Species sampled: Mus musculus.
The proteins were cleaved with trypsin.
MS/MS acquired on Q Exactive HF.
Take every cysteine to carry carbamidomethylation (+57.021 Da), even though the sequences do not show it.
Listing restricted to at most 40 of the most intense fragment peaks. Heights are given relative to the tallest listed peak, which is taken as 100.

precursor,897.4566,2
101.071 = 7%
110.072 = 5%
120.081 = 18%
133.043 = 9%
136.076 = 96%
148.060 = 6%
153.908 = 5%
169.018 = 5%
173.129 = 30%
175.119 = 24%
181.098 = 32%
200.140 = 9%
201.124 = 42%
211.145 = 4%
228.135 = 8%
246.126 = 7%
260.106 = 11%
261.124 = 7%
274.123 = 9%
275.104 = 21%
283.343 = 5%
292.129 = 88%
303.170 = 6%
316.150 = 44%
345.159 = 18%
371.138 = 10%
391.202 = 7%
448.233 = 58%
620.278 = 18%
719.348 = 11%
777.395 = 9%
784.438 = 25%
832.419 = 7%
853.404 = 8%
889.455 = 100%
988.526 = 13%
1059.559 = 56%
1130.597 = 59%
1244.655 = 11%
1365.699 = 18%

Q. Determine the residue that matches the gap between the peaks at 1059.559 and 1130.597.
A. The spacing of 71.038 matches alanine (A), whose residue mass is 71.037.

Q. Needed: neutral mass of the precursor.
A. Applying (m/z − 1.00728) × 2 yields 1792.899 Da.

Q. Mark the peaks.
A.
889.46	y8
136.08	Imm-Y
292.13	b2
1130.60	y11
448.23	y3
1059.56	y10
175.12	y1
275.10	b2-NH3
345.16	internal-CLA
620.28	y5
988.53	y9
260.11	internal-VC
719.35	y6
133.04	Imm-C(cam)
274.12	b2-H2O
200.14	internal-QV-CO
228.14	internal-QV
101.07	Imm-Q
391.20	b3

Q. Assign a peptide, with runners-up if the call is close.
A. YQVCLAAVGLVGDLCR (confident, 99%)

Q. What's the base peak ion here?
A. m/z 889.455 is identified as y8, representing the last 8 residues (GLVGDLCR), charge 1+.

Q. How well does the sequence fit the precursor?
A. Theory gives m/z 897.4555; the error is then +1.2 ppm.